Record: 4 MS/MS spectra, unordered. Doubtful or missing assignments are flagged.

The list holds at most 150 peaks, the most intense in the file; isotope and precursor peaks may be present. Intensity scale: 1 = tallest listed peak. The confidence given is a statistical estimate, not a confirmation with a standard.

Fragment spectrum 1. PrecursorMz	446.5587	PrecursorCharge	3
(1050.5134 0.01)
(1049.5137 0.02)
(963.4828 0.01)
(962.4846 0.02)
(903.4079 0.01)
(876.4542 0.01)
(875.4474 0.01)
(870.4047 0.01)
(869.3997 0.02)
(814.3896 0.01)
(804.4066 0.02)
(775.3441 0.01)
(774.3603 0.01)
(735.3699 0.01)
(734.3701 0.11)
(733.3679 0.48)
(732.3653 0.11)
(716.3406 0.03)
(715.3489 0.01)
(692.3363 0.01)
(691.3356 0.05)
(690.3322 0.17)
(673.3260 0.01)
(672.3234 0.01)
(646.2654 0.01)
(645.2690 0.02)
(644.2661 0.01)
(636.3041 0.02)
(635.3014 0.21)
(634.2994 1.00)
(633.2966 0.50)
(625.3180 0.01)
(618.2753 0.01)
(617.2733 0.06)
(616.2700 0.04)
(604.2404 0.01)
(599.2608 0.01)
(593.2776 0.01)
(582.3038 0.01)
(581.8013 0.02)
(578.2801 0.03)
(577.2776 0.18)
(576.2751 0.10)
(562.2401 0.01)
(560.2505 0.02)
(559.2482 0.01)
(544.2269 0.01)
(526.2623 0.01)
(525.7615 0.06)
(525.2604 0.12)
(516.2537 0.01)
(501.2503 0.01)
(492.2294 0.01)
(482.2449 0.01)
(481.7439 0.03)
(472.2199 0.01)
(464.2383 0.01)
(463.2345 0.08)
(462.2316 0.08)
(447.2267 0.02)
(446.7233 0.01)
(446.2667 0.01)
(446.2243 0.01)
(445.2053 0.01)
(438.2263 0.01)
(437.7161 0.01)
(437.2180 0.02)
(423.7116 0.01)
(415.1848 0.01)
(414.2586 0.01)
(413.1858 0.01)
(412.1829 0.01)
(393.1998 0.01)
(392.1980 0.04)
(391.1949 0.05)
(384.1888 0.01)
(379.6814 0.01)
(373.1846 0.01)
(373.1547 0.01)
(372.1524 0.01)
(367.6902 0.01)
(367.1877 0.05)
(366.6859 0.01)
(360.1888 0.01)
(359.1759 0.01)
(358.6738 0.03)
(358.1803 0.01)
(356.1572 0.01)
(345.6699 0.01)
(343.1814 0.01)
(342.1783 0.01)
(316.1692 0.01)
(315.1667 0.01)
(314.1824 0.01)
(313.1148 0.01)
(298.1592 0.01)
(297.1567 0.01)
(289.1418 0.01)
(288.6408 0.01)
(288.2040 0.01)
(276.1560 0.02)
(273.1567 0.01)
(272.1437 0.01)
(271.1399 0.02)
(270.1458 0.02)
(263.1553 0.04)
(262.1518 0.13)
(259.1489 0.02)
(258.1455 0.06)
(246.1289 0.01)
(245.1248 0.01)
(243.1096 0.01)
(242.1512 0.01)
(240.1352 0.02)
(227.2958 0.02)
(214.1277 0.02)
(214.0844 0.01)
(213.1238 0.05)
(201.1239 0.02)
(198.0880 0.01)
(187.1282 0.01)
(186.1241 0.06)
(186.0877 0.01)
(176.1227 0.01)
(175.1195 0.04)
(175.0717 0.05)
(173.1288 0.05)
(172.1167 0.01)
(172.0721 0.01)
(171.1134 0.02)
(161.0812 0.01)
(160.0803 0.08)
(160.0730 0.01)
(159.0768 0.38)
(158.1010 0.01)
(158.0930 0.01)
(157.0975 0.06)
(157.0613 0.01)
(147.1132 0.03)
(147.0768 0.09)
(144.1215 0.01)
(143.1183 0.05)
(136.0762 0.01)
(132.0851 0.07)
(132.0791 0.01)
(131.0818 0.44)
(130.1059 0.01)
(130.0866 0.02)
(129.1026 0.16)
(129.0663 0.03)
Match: SSISSGKPTSEEK via the M+1 peak
Certainty: 0.90
Ions assigned: 147.1132 (y(1)), 276.1560 (y(2)), 492.2294 (y(4)), 593.2776 (y(5)), 690.3322 (y(6)), 345.6699 (y(6) 2+), 875.4474 (y(8)), 962.4846 (y(9)), 481.7439 (y(9) 2+), 1049.5137 (y(10)), 525.2604 (y(10) 2+), 581.8013 (y(11) 2+), 625.3180 (y(12) 2+), 175.0717 (b(2)), 129.1026 (y(1)-H2O), 130.0866 (y(1)-NH3), 258.1455 (y(2)-H2O), 672.3234 (y(6)-H2O), 516.2537 (y(10)-H2O 2+), 157.0613 (b(2)-H2O), 270.1458 (b(3)-H2O), 315.1667 (b(7)-H2O 2+), 147.0768 (a(2)), 446.2243 (precursor 3+), 130.1059 (y(1)-H2O 13C), 259.1489 (y(2)-H2O 13C), 482.2449 (y(9) 2+ 13C), 525.7615 (y(10) 2+ 13C), 526.2623 (y(10) 2+ 13C2), 582.3038 (y(11) 2+ 13C), 673.3260 (y(6)-H2O 13C), 691.3356 (y(6) 13C), 692.3363 (y(6) 13C2), 876.4542 (y(8) 13C), 963.4828 (y(9) 13C), 1050.5134 (y(10) 13C)

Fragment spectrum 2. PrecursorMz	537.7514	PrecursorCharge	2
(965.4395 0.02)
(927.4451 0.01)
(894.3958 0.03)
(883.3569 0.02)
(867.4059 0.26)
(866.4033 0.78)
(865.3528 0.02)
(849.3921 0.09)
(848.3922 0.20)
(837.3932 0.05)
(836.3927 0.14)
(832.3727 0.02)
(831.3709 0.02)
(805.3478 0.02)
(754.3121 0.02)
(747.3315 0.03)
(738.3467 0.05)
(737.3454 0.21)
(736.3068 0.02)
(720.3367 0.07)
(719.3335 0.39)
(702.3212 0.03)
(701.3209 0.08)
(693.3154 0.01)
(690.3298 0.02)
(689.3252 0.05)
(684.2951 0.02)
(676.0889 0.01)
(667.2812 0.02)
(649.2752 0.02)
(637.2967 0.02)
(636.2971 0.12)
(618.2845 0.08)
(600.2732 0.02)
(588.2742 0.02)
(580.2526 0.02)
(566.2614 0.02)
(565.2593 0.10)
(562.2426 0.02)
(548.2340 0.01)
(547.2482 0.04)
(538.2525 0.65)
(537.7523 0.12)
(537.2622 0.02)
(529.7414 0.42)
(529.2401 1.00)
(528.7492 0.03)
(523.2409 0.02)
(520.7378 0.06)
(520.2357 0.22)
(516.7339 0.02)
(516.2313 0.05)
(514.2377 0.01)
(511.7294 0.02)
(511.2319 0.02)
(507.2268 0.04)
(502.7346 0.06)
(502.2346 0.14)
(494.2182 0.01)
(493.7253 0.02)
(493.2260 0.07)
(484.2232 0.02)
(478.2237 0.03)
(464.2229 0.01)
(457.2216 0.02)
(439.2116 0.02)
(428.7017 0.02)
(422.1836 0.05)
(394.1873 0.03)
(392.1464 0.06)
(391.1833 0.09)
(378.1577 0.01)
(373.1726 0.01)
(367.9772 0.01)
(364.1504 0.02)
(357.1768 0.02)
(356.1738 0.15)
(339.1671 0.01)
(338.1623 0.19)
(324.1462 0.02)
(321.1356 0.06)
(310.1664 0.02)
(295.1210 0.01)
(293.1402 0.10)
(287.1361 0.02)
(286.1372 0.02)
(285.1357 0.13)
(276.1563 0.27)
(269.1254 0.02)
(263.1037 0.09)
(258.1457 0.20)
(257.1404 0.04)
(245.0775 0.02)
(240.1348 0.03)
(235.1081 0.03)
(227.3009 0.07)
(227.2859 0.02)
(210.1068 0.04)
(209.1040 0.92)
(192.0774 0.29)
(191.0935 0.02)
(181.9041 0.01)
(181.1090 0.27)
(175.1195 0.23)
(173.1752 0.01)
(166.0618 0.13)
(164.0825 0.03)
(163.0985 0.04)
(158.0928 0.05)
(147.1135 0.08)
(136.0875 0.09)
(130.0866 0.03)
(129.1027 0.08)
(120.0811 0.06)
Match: AHFT[Dehydrated]ASSSER
Certainty: 0.75
Next best: AHFTAS[Dehydrated]SSER - 0.05
These differ only in where the modification sits.
Ions assigned under the best match: 175.1195 (y(1)), 478.2237 (y(4)), 565.2593 (y(5)), 636.2971 (y(6)), 719.3335 (y(7)), 866.4033 (y(8)), 502.2346 (y(9) 2+), 209.1040 (b(2)), 356.1738 (b(3)), 439.2116 (b(4)), 158.0928 (y(1)-NH3), 287.1361 (y(2)-NH3), 547.2482 (y(5)-H2O), 548.2340 (y(5)-NH3), 618.2845 (y(6)-H2O), 701.3209 (y(7)-H2O), 848.3922 (y(8)-H2O), 493.2260 (y(9)-H2O 2+), 191.0935 (b(2)-H2O), 338.1623 (b(3)-H2O), 181.1090 (a(2)), 528.7492 (precursor-H2O 2+), 529.2401 (precursor-NH3 2+), 537.7523 (precursor 2+), 257.1404 (internal-HF-CO), 285.1357 (internal-HF), 120.0811 (imm F), 210.1068 (b(2) 13C), 286.1372 (internal-HF 13C), 339.1671 (b(3)-H2O 13C), 357.1768 (b(3) 13C), 493.7253 (y(9)-H2O 2+ 13C), 502.7346 (y(9) 2+ 13C), 529.7414 (precursor-NH3 2+ 13C), 566.2614 (y(5) 13C), 637.2967 (y(6) 13C), 702.3212 (y(7)-H2O 13C), 720.3367 (y(7) 13C), 849.3921 (y(8)-H2O 13C), 867.4059 (y(8) 13C)

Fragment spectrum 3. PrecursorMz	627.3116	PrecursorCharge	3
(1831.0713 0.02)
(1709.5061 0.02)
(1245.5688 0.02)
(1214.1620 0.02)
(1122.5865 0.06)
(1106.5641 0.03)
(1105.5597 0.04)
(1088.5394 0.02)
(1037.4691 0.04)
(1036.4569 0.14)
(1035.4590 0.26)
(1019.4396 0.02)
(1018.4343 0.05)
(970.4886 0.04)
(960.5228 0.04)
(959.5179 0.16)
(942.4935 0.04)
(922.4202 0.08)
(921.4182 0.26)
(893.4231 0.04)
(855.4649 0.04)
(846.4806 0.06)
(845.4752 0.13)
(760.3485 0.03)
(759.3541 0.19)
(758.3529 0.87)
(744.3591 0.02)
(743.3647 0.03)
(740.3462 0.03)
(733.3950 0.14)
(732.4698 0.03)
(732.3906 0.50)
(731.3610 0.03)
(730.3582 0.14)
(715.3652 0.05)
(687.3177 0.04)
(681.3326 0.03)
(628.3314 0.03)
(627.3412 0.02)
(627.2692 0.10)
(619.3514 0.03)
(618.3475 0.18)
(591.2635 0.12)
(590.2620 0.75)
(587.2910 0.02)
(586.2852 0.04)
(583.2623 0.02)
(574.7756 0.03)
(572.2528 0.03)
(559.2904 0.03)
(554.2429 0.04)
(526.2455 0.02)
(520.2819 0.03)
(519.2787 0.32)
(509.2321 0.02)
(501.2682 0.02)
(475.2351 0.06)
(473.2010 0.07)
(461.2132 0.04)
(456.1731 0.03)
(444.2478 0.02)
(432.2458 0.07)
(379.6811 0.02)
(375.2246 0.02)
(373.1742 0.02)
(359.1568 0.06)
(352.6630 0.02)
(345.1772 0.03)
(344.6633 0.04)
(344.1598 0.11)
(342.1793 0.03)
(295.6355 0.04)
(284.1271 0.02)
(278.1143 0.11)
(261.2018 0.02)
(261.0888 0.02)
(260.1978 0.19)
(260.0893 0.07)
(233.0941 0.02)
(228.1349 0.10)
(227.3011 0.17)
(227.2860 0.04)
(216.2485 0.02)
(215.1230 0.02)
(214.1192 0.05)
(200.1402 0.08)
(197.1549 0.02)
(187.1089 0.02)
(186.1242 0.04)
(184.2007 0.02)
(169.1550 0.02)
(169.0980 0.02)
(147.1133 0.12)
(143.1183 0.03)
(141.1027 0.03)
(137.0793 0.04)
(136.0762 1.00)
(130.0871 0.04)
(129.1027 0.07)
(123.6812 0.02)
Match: no confident match

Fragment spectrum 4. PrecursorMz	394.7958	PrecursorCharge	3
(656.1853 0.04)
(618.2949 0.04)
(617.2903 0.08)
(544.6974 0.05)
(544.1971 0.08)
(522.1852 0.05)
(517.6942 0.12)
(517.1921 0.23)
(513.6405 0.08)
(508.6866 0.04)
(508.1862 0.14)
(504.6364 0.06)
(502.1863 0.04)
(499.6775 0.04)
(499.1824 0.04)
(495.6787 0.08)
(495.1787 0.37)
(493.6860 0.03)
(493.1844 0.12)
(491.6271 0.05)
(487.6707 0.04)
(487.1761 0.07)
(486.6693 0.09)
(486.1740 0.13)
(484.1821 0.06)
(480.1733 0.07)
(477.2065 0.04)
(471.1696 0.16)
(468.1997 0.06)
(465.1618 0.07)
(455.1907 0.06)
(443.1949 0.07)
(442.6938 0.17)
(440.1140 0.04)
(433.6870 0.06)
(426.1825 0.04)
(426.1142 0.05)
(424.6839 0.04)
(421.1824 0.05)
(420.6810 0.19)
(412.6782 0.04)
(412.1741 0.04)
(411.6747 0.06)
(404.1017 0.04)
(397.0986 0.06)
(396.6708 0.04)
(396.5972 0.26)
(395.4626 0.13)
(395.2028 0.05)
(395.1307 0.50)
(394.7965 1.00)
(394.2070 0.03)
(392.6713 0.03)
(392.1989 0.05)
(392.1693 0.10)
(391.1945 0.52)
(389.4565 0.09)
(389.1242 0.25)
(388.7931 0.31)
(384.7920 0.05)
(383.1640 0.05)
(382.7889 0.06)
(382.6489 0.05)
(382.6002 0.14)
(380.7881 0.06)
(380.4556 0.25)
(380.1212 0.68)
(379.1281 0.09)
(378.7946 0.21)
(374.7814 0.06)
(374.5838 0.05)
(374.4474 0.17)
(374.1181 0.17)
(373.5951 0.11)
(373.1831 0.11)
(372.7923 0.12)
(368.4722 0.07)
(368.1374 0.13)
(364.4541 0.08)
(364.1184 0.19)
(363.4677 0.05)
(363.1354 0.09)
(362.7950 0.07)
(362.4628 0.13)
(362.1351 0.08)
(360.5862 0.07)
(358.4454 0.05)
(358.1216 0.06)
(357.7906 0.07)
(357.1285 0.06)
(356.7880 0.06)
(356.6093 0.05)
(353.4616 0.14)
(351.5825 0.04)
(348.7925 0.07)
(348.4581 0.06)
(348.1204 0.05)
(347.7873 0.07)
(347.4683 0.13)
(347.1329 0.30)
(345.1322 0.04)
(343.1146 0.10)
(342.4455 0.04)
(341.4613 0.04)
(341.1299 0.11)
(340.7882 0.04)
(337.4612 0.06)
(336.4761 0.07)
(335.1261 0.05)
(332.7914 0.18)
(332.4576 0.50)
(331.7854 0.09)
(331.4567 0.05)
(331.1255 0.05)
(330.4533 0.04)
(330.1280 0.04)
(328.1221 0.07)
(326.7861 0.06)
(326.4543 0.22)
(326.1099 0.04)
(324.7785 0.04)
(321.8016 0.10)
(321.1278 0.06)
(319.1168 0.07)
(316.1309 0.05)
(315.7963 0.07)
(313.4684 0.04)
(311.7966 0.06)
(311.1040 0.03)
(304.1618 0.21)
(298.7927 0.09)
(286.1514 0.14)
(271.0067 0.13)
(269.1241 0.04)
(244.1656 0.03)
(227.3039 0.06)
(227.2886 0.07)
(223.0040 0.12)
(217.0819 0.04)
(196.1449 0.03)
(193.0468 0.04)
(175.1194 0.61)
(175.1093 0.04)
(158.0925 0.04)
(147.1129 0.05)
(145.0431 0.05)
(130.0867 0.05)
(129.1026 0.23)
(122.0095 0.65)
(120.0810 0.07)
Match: C[Methylthio]C[Methylthio]TKPESER with a calcium ion in place of two protons (+37.947 Da); the site is not settled
Certainty: 0.90
Ions assigned: 175.1194 (y(1)), 304.1618 (y(2)), 391.1945 (y(3)), 328.1221 (y(5) 2+), 392.1693 (y(6) 2+), 442.6938 (y(7) 2+), 517.1921 (y(8) 2+), 345.1322 (y(8) 3+), 396.5972 (b(6) 2+), 440.1140 (b(7) 2+), 504.6364 (b(8) 2+), 158.0925 (y(1)-NH3), 286.1514 (y(2)-H2O), 373.1831 (y(3)-H2O), 319.1168 (y(5)-H2O 2+), 383.1640 (y(6)-H2O 2+), 433.6870 (y(7)-H2O 2+), 508.1862 (y(8)-H2O 2+), 122.0095 (a(1)), 271.0067 (a(2)), 388.7931 (precursor-H2O 3+), 394.7965 (precursor 3+), 389.1242 (precursor-H2O 3+ 13C), 389.4565 (precursor-H2O 3+ 13C2), 392.1989 (y(3) 13C), 392.6713 (y(6) 2+ 13C), 395.1307 (precursor 3+ 13C), 395.4626 (precursor 3+ 13C2), 397.0986 (b(6) 2+ 13C), 443.1949 (y(7) 2+ 13C), 508.6866 (y(8)-H2O 2+ 13C), 517.6942 (y(8) 2+ 13C)

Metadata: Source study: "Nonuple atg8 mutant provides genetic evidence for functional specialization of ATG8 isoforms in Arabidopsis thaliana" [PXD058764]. The sample analysed here came from Arabidopsis thaliana. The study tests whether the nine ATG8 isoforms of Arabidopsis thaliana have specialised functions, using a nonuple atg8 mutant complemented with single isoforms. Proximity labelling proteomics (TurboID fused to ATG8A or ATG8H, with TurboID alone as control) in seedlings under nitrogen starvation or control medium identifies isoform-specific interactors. Proteins were subjected to digestion with trypsin. Tandem mass spectra were obtained on Orbitrap Exploris 480 by means of HCD fragmentation.